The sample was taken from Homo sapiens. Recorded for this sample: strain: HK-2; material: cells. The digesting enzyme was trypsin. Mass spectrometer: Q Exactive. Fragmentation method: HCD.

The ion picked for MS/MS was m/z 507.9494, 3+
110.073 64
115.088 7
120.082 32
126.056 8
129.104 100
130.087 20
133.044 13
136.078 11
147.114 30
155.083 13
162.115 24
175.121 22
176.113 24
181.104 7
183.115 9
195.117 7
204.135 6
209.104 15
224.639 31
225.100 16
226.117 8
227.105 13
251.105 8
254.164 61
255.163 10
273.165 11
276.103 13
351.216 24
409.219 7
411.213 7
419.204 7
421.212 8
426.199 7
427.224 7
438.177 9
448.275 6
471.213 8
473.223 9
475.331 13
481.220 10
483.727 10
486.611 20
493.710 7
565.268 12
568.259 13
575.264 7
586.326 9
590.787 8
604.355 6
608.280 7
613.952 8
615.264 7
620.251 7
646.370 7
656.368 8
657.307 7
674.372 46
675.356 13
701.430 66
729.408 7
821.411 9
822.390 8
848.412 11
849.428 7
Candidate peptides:
1. RPPPPEM[Oxidation]PESLKK	99%
Modifications: oxidation on M7
Elemental formula: C67H112N18O20S
Theoretical neutral mass: 1520.8021 Da
Error: +15.9 ppm
Share of listed intensity explained: 49%
Backbone bonds with an ion: 8 of 12
Organism: Homo sapiens
Residues whose order the peaks leave open: R1-P2, P8-E9, S10-K12
Fragment assignments:
- 129.104: y1-H2O
- 130.087: y1-NH3
- 147.114: y1
- 176.113: b3 2+
- 224.639: b4 2+
- 254.164: b2
- 273.165: b5 2+
- 351.216: b3
- 411.213: b7 2+
- 421.212: PPPE internal
- 427.224: PESL internal
- 448.275: b4
- 475.331: y4
- 486.611: parent-CH4SO 3+
- 646.370: a6
- 656.368: b6-H2O
- 674.372: b6
- 701.430: y6
- 821.411: b7